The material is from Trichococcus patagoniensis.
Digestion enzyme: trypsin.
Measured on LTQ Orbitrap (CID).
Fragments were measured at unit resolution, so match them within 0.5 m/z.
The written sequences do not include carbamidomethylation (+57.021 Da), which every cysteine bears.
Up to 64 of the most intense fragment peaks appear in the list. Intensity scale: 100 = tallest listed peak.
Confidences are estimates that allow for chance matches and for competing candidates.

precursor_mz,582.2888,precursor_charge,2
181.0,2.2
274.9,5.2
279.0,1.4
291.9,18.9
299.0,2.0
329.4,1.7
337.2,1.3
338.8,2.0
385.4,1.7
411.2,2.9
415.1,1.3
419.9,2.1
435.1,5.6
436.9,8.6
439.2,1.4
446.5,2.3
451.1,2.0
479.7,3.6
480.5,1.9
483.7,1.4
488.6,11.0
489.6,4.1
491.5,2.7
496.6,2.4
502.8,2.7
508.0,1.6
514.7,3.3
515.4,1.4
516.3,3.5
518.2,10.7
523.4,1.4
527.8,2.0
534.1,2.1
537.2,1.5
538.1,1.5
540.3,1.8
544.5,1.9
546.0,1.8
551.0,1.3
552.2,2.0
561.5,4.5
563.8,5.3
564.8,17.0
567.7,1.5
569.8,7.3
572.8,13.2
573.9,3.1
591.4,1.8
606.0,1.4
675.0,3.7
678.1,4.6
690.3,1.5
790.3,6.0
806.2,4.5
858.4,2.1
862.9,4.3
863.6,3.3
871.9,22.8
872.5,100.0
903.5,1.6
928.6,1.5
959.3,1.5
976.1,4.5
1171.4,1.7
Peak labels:
872.5	y8
436.9	y8++
291.9	b2 +YQ
572.8	precursor-H2O++
Call: YQPQQVESGK (60%); other (40%)